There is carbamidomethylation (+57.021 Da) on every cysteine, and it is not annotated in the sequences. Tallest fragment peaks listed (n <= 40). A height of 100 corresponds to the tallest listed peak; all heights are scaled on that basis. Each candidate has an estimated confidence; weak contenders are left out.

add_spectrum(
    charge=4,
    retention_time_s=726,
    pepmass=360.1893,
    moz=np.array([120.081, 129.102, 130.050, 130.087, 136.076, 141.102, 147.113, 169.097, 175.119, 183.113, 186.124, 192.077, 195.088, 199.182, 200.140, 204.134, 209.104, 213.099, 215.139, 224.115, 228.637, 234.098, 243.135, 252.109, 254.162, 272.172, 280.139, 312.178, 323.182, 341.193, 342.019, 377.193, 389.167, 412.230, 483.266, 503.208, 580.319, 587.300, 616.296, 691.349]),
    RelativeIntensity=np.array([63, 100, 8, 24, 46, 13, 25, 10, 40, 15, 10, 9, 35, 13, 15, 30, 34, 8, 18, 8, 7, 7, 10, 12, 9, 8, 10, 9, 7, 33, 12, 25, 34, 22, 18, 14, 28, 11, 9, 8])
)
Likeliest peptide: HGGHNILEPAAHGK
Est. probability: 0.99
Close rivals: none close
Mods: none
Chemical formula: C62H96N22O18
Error: +0.6 ppm
Matched intensity: 56%
Bonds covered: 11 of 13
Order taken from the database: H1-G2, L7-E8
Peak identities:
mz,ion
129.102,y1-H2O
130.087,y1-NH3
147.113,y1
186.124,y2-H2O
195.088,b2
204.134,y2
224.115,a3
234.098,b3-H2O
252.109,b3
280.139,int. AAH
323.182,y3-H2O
341.193,y3
377.193,int. PAAH
389.167,b4
412.230,y4
483.266,y5
503.208,b5
580.319,y6
616.296,b6
691.349,y7-H2O

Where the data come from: The digestion used trypsin. Recorded with HCD fragmentation (instrument: Q Exactive HF).